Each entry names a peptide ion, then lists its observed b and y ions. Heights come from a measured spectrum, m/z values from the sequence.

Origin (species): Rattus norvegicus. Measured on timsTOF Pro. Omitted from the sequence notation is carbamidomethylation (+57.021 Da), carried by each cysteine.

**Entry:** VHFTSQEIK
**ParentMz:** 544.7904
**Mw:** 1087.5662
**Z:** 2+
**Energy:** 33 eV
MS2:
• 237.135 (76.5) [b_2]
• 384.203 (55.1) [b_3]
• 389.239 (77.5) [y_3]
• 485.251 (70.4) [b_4]
• 517.298 (69.4) [y_4]
• 604.330 (26.5) [y_5]
• 700.341 (57.1) [b_6]
• 705.378 (74.5) [y_6]
• 829.384 (32.6) [b_7]
• 852.446 (100.0) [y_7]
$$$$

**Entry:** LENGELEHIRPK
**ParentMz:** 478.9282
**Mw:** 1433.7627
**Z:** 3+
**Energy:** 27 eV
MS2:
• 243.134 (61.8) [b_2]
• 244.166 (20.3) [y_2]
• 357.177 (68.3) [b_3]
• 400.267 (65.9) [y_3]
• 446.772 (80.5) [y_7++]
• 513.351 (91.1) [y_4]
• 539.804 (77.2) [y_9++]
• 596.825 (44.7) [y_10++]
• 650.410 (57.7) [y_5]
• 661.347 (100.0) [y_11++]
• 779.452 (87.0) [y_6]
• 892.536 (57.7) [y_7]
• 1021.579 (55.3) [y_8]
• 1078.600 (26.8) [y_9]
$$$$

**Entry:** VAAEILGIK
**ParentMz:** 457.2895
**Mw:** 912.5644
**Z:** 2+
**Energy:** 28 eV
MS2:
• 430.302 (95.9) [y_4]
• 484.277 (13.5) [b_5]
• 672.429 (83.8) [y_6]
• 743.466 (97.3) [y_7]
• 814.503 (100.0) [y_8]
$$$$

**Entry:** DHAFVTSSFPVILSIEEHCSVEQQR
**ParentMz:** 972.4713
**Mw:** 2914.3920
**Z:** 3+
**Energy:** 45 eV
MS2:
• 324.130 (50.0) [b_3]
• 431.236 (50.0) [y_3]
• 471.199 (86.3) [b_4]
• 522.238 (100.0) [y_8++]
• 570.267 (53.2) [b_5]
• 671.315 (49.2) [b_6]
• 707.872 (66.1) [b_13++]
• 807.881 (33.9) [y_13++]
• 845.379 (44.4) [b_8]
• 962.483 (56.4) [y_16++]
• 1043.469 (40.3) [y_8]
• 1123.050 (46.0) [y_19++]
• 1173.573 (73.4) [y_20++]
• 1223.108 (43.6) [y_21++]
• 1296.642 (54.8) [y_22++]
$$$$

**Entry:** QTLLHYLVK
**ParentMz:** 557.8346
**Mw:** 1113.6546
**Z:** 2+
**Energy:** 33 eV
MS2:
• 246.181 (100.0) [y_2]
• 343.198 (99.0) [b_3]
• 359.265 (58.7) [y_3]
• 522.329 (90.7) [y_4]
• 593.341 (54.6) [b_5]
• 659.388 (50.5) [y_5]
• 772.472 (55.7) [y_6]
• 869.488 (38.1) [b_7]
• 885.556 (57.7) [y_7]
• 986.603 (38.1) [y_8]
$$$$

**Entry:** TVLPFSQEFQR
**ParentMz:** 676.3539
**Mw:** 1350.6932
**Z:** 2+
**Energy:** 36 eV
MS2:
• 303.178 (94.7) [y_2]
• 314.207 (74.8) [b_3]
• 411.260 (63.1) [b_4]
• 450.246 (64.2) [y_3]
• 579.289 (49.5) [y_4]
• 707.347 (52.6) [y_5]
• 794.379 (70.5) [y_6]
• 941.448 (98.9) [y_7]
• 1038.500 (100.0) [y_8]
• 1151.584 (35.8) [y_9]
$$$$

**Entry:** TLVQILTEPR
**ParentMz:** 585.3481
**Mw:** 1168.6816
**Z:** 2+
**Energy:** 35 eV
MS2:
• 215.139 (34.8) [b_2]
• 272.172 (24.6) [y_2]
• 314.207 (19.0) [b_3]
• 401.214 (13.6) [y_3]
• 442.266 (25.9) [b_4]
• 502.262 (23.3) [y_4]
• 555.350 (19.5) [b_5]
• 615.346 (100.0) [y_5]
• 668.434 (12.6) [b_6]
• 728.430 (75.4) [y_6]
• 856.489 (68.2) [y_7]
• 955.557 (62.5) [y_8]
• 1068.641 (17.7) [y_9]
$$$$

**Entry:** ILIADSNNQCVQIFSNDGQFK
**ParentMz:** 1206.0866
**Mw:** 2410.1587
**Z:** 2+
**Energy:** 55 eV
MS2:
• 294.181 (66.1) [y_2]
• 340.259 (100.0) [b_3]
• 411.297 (86.1) [b_4]
• 526.324 (53.0) [b_5]
• 708.331 (35.6) [y_6]
• 795.363 (43.5) [y_7]
• 841.441 (40.9) [b_8]
• 942.432 (60.0) [y_8]
• 969.500 (47.8) [b_9]
• 1055.516 (30.4) [y_9]
• 1129.531 (21.7) [b_10]
• 1183.574 (46.1) [y_10]
• 1228.599 (56.5) [b_11]
• 1282.643 (10.4) [y_11]
• 1442.673 (53.0) [y_12]
$$$$

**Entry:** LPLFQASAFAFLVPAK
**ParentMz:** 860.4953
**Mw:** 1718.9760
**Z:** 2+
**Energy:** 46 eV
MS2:
• 211.144 (17.8) [b_2]
• 315.203 (77.2) [y_3]
• 324.228 (57.4) [b_3]
• 471.297 (100.0) [b_4]
• 599.355 (47.5) [b_5]
• 670.392 (52.5) [b_6]
• 757.424 (61.4) [b_7]
• 1046.567 (22.8) [b_10]
• 1050.598 (36.6) [y_10]
• 1121.635 (77.2) [y_11]
• 1193.635 (33.7) [b_11]
• 1396.762 (21.8) [y_13]
$$$$